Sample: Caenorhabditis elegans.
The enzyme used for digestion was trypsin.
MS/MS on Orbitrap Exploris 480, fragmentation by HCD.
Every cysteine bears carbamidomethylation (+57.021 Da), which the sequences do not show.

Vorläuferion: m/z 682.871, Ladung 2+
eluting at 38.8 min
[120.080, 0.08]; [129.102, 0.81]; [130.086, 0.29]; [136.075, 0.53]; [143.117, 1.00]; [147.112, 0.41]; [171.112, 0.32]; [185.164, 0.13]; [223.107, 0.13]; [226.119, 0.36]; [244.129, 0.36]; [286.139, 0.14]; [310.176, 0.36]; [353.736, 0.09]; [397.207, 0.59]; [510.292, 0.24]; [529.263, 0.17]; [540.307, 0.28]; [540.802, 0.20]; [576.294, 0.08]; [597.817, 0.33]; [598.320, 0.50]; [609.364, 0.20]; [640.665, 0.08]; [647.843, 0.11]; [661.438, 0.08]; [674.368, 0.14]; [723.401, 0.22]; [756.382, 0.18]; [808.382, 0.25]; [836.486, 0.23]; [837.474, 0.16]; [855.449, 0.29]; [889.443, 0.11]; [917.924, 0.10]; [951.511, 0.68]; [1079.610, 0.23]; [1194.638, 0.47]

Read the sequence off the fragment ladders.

Neutral mass 1363.727 Da (precursor m/z 682.871, 2+).

y ions in order from the C-terminus, measured from water plus a proton (19.018):
y1 147.112: +128.094 = K
y2 310.176: +163.064 = Y
y3 397.207: +87.031 = S
y4 510.292: +113.085 = L/I
y5 609.364: +99.072 = V
y6 723.401: +114.037 = N
y7 836.486: +113.085 = L/I
y8 951.511: +115.025 = D
y9 1079.610: +128.099 = K
y10 1194.638: +115.028 = D
Gap between the last y ion and the whole peptide (MH+): 170.10 = a gap, perhaps A + V, or G + L/I

b-ion series, N-terminus onward, starting at 1.007 (a proton):
b2 171.112: +170.105 = a gap, perhaps A + V, or G + L/I
b3 286.139: +115.027 = D
b5 529.263: +243.124 = a gap, perhaps D + K, or R + S
b7 756.382: +227.119 = a gap, perhaps A + R, or L/I + N, or Q + V
b8 855.449: +99.067 = V

So far the sequence reads (170.105 Da)DKDLNVLSYK, with masses in place of the unread parts. Read L as L or I.

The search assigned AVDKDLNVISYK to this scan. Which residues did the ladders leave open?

170.105 Da is AV, whose residues add up to 170.106.
Calculated mass 1363.735 Da; observed 1363.727 Da.

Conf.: strong
Fragment matches:
129.102	y1-H2O
130.086	y1-NH3
136.075	Y immonium
143.117	a2
147.112	y1
171.112	b2
244.129	internal-DK
286.139	b3
310.176	y2
397.207	y3
510.292	y4
529.263	b5
540.307	y9++
597.817	y10++
609.364	y5
674.368	parent-NH3++
723.401	y6
756.382	b7
836.486	y7
855.449	b8
951.511	y8
1079.610	y9
1194.638	y10